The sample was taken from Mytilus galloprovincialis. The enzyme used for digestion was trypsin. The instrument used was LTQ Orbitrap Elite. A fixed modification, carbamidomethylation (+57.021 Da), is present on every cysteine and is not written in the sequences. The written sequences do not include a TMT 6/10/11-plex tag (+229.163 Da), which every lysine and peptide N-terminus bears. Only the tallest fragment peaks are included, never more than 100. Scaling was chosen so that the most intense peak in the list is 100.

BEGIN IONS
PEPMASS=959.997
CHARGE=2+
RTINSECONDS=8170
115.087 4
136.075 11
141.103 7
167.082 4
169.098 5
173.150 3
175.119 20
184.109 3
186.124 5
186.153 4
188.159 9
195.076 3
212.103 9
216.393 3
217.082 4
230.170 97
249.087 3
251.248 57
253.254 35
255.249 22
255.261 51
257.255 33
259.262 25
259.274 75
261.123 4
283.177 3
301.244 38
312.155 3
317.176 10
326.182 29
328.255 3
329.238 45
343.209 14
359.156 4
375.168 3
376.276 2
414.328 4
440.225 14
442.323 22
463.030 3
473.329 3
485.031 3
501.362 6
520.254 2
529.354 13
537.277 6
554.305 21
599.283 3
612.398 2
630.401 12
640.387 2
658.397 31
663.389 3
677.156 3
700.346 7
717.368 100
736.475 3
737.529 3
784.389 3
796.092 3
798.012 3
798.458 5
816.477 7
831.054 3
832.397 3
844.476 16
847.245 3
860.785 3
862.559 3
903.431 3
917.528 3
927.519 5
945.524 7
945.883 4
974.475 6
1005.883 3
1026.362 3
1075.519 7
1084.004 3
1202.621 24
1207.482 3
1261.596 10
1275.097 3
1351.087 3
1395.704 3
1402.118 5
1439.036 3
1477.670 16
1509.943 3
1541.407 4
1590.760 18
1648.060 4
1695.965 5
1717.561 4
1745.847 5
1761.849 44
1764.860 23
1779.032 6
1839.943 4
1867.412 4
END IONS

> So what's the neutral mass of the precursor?
From (m/z − 1.00728) × 2 we get 1917.979 Da.

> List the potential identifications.
VLSEWTAADYPNPAR (confidence 0.99)

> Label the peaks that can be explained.
136.08 imm. Y | 141.10 int(PA-CO) | 169.10 int(PA) | 175.12 y1 | 184.11 int(PN-CO) | 212.10 int(PN) | 217.08 int(SE) | 230.17 tag ion | 261.12 int(YP) | 301.24 a1 | 326.18 y3-NH3 | 329.24 b1 | 343.21 y3 | 359.16 int(TAAD) | 375.17 int(YPN) | 414.33 a2 | 440.23 y4-NH3 | 442.32 b2 | 501.36 a3 | 529.35 b3 | 537.28 y5-NH3 | 554.31 y5 | 630.40 a4 | 640.39 b4-H2O | 658.40 b4 | 700.35 y6-NH3 | 717.37 y6 | 816.48 a5 | 832.40 y7 | 844.48 b5 | 903.43 y8 | 917.53 a6 | 927.52 b6-H2O | 945.52 b6 | 974.48 y9 | 1075.52 y10 | 1202.62 b9 | 1261.60 y11 | 1477.67 y13 | 1590.76 y14

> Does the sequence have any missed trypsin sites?
Missed cleavages: none.